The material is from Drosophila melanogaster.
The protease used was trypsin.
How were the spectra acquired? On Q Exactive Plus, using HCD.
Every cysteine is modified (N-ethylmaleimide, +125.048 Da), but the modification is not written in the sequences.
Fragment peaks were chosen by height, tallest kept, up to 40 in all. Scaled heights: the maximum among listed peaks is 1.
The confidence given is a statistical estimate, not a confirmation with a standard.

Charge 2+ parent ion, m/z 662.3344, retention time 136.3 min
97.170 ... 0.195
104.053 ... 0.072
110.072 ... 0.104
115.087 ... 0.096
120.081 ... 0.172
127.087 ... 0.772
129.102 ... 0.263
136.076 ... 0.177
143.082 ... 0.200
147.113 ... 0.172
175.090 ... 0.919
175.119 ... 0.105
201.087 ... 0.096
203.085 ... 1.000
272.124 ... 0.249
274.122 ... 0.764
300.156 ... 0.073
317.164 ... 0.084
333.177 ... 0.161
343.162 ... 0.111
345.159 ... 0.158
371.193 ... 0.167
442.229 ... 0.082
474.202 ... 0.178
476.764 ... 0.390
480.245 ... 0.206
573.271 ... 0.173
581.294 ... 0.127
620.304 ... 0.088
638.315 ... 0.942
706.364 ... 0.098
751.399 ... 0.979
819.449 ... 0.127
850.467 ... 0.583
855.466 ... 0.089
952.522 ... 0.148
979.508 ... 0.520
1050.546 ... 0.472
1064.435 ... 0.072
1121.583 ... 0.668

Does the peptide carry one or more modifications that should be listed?
No reportable modification.

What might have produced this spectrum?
{"AMAAEVIGTFGEK": "firm"}

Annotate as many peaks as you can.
{"imm(M)": 104.053, "AA-CO internal": 115.087, "imm(F)": 120.081, "y1-H2O": 129.102, "AA internal": 143.082, "y1": 147.113, "a2": 175.090, "AE internal": 201.087, "b2": 203.085, "AAE internal": 272.124, "b3": 274.122, "AEV internal": 300.156, "a4": 317.164, "y3": 333.177, "b4": 345.159, "AAEV internal": 371.193, "b5": 474.202, "y4": 480.245, "b6": 573.271, "y5": 581.294, "y6-H2O": 620.304, "y6": 638.315, "y7": 751.399, "y8": 850.467, "y9": 979.508, "y10": 1050.546, "y11": 1121.583}

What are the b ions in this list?
b2, b3, b4, b5 and b6.

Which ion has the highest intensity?
The identity of the m/z 203.085 peak is b2: the first 2 residues (AM), charge 1+.

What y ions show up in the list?
y1, y3, y4, y5, y6, y7, y8, y9, y10 and y11.

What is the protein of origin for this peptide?
Nuclear pore complex protein Nup205 (Nup205, Q8IQV9), residues 1575 to 1587; number of other genes with the same peptide: 1.